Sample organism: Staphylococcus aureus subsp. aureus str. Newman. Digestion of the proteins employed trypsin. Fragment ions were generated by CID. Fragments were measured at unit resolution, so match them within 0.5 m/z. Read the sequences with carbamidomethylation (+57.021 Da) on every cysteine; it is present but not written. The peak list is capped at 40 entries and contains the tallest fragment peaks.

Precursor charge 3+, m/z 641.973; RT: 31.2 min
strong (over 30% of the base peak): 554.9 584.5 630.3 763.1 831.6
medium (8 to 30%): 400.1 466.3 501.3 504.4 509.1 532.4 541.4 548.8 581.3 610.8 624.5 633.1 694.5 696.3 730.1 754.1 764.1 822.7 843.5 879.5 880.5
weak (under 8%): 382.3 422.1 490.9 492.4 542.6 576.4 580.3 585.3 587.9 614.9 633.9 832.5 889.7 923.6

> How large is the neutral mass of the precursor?
Taking the proton mass 1.00728 off the m/z and then multiplying by 3 gives 1922.897 Da.

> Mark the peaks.
382.3 b3-18, 400.1 b3, 466.3 y3, 490.9 b9(2+), 492.4 y8-18(2+), 501.3 y8(2+), 532.4 b10-18(2+), 541.4 b10(2+) or b14(3+), 554.9 y14(3+), 581.3 y4, 614.9 b11(2+), 624.5 b5, 694.5 y12(2+), 696.3 y5, 730.1 b13(2+), 754.1 y13-18(2+), 763.1 y13(2+), 831.6 y14(2+), 843.5 y6, 889.7 b15(2+), 923.6 b8

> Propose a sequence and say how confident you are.
#1 YVHHSLGEGTFDDYRK, very strong

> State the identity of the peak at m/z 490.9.
The ion b9(2+) gives the peak at m/z 490.9; it corresponds to the first 9 residues (YVHHSLGEG), charge 2+.

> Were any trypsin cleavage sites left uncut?
1 altogether: after R15.

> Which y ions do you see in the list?
y3, y4, y5, y6, y8, y12, y13 and y14.